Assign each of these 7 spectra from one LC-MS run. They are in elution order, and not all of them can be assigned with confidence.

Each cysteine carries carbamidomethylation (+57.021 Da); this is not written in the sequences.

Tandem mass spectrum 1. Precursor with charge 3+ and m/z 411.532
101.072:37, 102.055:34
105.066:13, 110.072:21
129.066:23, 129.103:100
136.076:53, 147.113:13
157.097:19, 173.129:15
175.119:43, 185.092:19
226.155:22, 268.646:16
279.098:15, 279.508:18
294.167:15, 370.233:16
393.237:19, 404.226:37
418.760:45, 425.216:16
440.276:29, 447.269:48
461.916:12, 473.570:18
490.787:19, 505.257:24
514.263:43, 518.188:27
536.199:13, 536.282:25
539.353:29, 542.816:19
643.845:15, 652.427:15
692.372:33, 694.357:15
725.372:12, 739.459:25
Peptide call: SQWHSAPYTR (strong)
Elemental formula: C55H77N17O16 | Observed mass: 1231.574 Da | Stretches of unproven order: S1-H4, S5-A6, P7-T9
Matched peaks:
| m/z | ion |
|---|---|
| 136.076 | imm(Y) |
| 175.119 | y1 |
| 101.072 | imm(Q) |
| 536.282 | y4 |
| 110.072 | imm(H) |
| 268.646 | y4 2+ |
| 694.357 | y6 |
Likely co-fragmented peptide: QEYDESGPSIVHRK/4 at m/z 411.96, with y1 147.113, y3 440.276, b4 536.199, y5 652.427, y6 739.459

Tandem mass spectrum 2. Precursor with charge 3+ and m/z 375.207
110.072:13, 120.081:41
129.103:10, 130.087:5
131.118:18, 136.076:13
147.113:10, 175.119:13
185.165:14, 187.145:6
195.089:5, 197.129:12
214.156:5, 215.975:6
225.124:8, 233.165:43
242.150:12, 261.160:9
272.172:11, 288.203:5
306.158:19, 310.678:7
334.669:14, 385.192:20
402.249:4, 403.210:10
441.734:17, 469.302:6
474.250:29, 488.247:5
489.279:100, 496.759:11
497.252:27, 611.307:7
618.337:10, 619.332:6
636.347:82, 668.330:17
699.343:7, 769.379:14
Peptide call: LQLTGHAMPR (very strong)
Elemental formula: C48H82N16O13S | Observed mass: 1122.599 Da | Stretches of unproven order: L1-Q2
Matched peaks:
| m/z | ion |
|---|---|
| 474.250 | y4 |
| 497.252 | y9-NH3 2+ |
| 385.192 | y7 2+ |
| 306.158 | y5 2+ |
| 441.734 | y8 2+ |
| 668.330 | y6 |
| 769.379 | y7 |
| 334.669 | y6 2+ |
| 175.119 | y1 |
| 110.072 | imm(H) |
| 242.150 | b2 |
| 272.172 | y2 |
| 496.759 | y9-H2O 2+ |
| 403.210 | y3 |
| 225.124 | b2-NH3 |
| 611.307 | y5 |
| 214.156 | a2 |

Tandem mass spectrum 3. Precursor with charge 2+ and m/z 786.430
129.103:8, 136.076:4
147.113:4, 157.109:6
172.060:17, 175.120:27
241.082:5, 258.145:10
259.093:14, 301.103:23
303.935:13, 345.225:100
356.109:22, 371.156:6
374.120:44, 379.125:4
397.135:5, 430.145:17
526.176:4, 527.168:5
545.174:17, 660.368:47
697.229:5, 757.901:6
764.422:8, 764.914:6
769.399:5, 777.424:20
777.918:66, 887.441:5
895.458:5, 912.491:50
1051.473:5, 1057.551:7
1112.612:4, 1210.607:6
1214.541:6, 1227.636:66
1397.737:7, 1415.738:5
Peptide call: RIANLQTDLSDGLR (strong)
Elemental formula: C65H114N22O23 | Observed mass: 1570.845 Da | Stretches of unproven order: I2-D8, L9-S10, G12-L13
Matched peaks:
| m/z | ion |
|---|---|
| 345.225 | y3 |
| 777.918 | precursor-NH3 2+ |
| 1227.636 | b11 |
| 912.491 | b8 |
| 660.368 | y6 |
| 175.120 | y1 |
| 777.424 | precursor-H2O 2+ |
| 1397.737 | b13 |
| 1210.607 | b11-NH3 |
| 157.109 | y1-H2O |
| 1415.738 | y13 |
| 895.458 | b8-NH3 |
| 1112.612 | b10 |

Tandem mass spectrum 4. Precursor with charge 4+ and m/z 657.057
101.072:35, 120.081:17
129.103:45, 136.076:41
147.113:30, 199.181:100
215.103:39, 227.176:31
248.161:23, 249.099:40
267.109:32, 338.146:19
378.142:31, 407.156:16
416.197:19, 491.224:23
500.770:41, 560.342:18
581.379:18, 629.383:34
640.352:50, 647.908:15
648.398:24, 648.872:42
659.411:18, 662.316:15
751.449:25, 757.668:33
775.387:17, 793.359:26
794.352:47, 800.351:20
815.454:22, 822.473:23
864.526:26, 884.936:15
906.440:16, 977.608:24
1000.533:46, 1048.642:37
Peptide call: LLQAETERLEGWCCQMDKETK (weak)
Observed mass: 2624.199 Da
Matched peaks:
| m/z | ion |
|---|---|
| 199.181 | a2 |
| 129.103 | y1-H2O |
| 101.072 | imm(Q) |
| 757.668 | y18 3+ |
| 227.176 | b2 |
| 147.113 | y1 |
| 793.359 | b19 3+ |
| 248.161 | y2 |
| 800.351 | y19 3+ |
Likely co-fragmented peptide: EHALLAYTLGVK/2 at m/z 657.88, with b2 267.109, b3 338.146, y8 864.526, y9 977.608, y10 1048.642

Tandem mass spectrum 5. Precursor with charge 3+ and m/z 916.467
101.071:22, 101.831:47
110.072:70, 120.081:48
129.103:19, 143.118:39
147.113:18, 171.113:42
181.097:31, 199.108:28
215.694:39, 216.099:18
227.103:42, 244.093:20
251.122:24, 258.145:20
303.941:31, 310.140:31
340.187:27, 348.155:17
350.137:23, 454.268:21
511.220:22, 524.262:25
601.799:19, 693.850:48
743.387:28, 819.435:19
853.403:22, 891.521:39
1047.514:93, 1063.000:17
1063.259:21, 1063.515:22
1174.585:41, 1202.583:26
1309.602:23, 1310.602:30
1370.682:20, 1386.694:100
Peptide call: GLSFDVSLEVSQVPELPSDTHVYTK (strong)
Elemental formula: C123H191N29O42 | Observed mass: 2746.379 Da | Stretches of unproven order: G1-L2, F4-L8, E9-Q12, P14-L16, P17-T24
Matched peaks:
| m/z | ion |
|---|---|
| 1386.694 | y12 |
| 1047.514 | y9 |
| 110.072 | imm(H) |
| 693.850 | y12 2+ |
| 120.081 | imm(F) |
| 227.103 | internal-PE |
| 171.113 | b2 |
| 143.118 | a2 |
| 199.108 | internal-PE-CO |
| 743.387 | y13 2+ |
| 340.187 | internal-PEL |
| 524.262 | y9 2+ |
| 350.137 | internal-SFD |
| 101.071 | imm(Q) |
| 258.145 | b3 |
| 129.103 | y1-H2O |
| 819.435 | b8 |
| 147.113 | y1 |
| 216.099 | internal-SQ |

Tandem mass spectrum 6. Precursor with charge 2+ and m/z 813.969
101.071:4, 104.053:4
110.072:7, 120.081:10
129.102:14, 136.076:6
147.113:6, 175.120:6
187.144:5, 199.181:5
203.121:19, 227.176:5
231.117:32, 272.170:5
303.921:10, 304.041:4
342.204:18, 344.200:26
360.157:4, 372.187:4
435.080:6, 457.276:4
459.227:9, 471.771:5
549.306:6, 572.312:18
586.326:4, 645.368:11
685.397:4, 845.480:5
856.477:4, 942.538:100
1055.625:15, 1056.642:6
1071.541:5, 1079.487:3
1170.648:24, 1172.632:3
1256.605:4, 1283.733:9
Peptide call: MVLLDLPSIGSQVVR (very strong)
Elemental formula: C72H127N19O21S | Observed mass: 1625.923 Da | Stretches of unproven order: M1-V2, S8-I9, G10-V14
Matched peaks:
| m/z | ion |
|---|---|
| 942.538 | y9 |
| 231.117 | b2 |
| 344.200 | b3 |
| 1170.648 | y11 |
| 203.121 | a2 |
| 572.312 | b5 |
| 342.204 | internal-LLD |
| 1055.625 | y10 |
| 645.368 | y6 |
| 1283.733 | y12 |
| 175.120 | y1 |
| 227.176 | internal-LL |
| 471.771 | y9 2+ |
| 845.480 | y8 |
| 199.181 | internal-LL-CO |
| 101.071 | imm(Q) |
| 372.187 | internal-GSQV |
| 104.053 | imm(M) |
| 685.397 | b6 |

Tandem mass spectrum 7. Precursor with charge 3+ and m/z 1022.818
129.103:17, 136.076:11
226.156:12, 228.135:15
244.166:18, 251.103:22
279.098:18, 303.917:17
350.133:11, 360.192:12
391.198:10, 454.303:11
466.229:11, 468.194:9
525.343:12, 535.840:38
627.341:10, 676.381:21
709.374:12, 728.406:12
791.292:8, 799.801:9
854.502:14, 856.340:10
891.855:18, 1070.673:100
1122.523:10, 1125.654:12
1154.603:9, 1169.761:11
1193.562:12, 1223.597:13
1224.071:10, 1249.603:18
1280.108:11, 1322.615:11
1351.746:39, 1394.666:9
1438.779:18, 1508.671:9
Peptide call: DYASALETFAEGQKLDSTDTNFDTWIK (weak)
Observed mass: 3065.432 Da
Matched peaks:
| m/z | ion |
|---|---|
| 251.103 | a2 |
| 279.098 | b2 |
| 129.103 | y1-H2O |
| 136.076 | imm(Y) |
| 350.133 | b3 |
| 1280.108 | y22 2+ |
| 1122.523 | y9-NH3 |
| 1394.666 | y25 2+ |

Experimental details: The sample was prepared from Mus musculus. Sample conditions: genotype: wild type; health: healthy. The enzyme used for digestion was trypsin. Mass spectrometer Q Exactive HF-X, fragmentation HCD.